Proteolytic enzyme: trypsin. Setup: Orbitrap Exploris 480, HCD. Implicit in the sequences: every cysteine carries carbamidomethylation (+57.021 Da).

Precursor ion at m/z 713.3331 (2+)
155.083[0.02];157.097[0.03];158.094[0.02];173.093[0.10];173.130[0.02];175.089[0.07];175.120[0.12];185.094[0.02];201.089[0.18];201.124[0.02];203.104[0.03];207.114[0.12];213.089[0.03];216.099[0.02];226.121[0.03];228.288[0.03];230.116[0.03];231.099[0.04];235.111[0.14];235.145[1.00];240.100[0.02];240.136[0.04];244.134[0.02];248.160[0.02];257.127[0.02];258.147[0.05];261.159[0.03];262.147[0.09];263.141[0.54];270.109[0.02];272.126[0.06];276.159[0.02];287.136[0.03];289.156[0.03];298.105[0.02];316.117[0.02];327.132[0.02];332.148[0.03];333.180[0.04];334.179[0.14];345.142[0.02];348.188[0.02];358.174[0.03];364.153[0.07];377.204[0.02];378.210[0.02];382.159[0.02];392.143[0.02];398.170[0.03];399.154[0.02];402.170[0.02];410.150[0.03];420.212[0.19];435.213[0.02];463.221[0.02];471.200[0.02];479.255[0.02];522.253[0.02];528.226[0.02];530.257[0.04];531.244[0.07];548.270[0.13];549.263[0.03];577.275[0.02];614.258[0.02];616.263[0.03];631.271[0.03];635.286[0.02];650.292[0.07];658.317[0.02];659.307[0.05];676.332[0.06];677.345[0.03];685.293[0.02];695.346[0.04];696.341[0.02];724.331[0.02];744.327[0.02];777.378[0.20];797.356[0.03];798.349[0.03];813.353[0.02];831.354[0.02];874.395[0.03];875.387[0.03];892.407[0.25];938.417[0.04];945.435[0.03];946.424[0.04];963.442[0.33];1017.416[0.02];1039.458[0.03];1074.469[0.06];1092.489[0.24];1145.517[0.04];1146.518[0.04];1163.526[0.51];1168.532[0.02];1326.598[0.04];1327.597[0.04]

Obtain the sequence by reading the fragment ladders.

The neutral mass calculated from the precursor m/z 713.3331 and charge 2+ is 1424.652 Da.

The y ladder begins at 19.018 (water plus a proton) and is read from the C-terminus:
y 333.180: +314.162 = a gap, perhaps K + W
y 420.212: +87.032 = S
y 548.270: +128.058 = Q
y 676.332: +128.062 = Q
y 777.378: +101.046 = T
y 892.407: +115.029 = D
y 963.442: +71.035 = A
y 1092.489: +129.047 = E
y 1163.526: +71.037 = A
y 1326.598: +163.072 = Y
Last y -> MH+ (whole peptide): 99.06 = V

b series, read from the N-terminus, beginning at a proton (1.007):
b2 263.141: +262.134 = a gap, perhaps V + Y
b3 334.179: +71.038 = A
b4 463.221: +129.042 = E

Putting the steps together: VYAEADTQQS[314.162 Da]. This is not a full sequence.

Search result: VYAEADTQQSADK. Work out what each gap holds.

314.162 = ADK (calculated 314.159)
Calculated mass 1424.642 Da; observed 1424.652 Da.

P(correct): 99%
Peak assignments: 173.093 internal AE-CO, 201.089 internal AE, 207.114 internal YA-CO, 216.099 internal QS, 230.116 internal TQ, 235.111 internal YA, 235.145 a2, 244.134 y2-H2O, 257.127 internal QQ, 263.141 b2, 272.126 internal AEA, 287.136 internal QSA, 298.105 internal EAD-H2O, 316.117 internal EAD, 327.132 internal DTQ-H2O, 333.180 y3, 334.179 b3, 345.142 internal DTQ, 358.174 internal TQQ, 364.153 internal YAE, 420.212 y4, 463.221 b4, 530.257 y5-H2O, 531.244 y5-NH3, 548.270 y5, 631.271 b6-H2O, 658.317 y6-H2O, 659.307 y6-NH3, 676.332 y6, 777.378 y7, 874.395 y8-H2O, 875.387 y8-NH3, 892.407 y8, 945.435 y9-H2O, 946.424 y9-NH3, 963.442 y9, 1074.469 y10-H2O, 1092.489 y10, 1145.517 y11-H2O, 1146.518 b11-H2O, 1163.526 y11, 1326.598 y12, 1327.597 y12 isotope